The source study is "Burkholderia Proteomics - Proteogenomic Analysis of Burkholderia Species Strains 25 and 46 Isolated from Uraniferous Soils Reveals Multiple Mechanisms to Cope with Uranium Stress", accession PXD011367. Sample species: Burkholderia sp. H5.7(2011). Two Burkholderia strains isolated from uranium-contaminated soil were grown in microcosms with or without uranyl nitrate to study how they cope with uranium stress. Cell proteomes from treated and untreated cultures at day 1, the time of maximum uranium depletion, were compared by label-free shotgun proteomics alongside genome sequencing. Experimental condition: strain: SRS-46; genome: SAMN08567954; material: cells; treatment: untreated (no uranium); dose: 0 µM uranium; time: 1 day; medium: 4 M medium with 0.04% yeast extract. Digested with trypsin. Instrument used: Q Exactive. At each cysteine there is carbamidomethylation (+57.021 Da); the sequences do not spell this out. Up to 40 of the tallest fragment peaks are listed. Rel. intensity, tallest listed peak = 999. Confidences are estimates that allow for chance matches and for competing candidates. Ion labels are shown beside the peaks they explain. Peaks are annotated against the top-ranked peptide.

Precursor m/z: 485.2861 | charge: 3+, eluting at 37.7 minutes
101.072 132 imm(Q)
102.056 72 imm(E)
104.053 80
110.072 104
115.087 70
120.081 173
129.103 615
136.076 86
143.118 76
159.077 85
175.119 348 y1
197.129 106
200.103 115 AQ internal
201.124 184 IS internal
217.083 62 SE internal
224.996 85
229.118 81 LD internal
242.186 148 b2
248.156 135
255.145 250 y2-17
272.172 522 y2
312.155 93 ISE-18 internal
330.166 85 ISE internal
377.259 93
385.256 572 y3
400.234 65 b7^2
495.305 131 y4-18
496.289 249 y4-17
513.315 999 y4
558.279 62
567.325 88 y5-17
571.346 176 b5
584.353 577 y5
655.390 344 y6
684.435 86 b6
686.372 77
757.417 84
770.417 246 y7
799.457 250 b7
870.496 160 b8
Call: LKISELDAAQLPR, 0.50; or LKLSELDAAQLPR, 0.50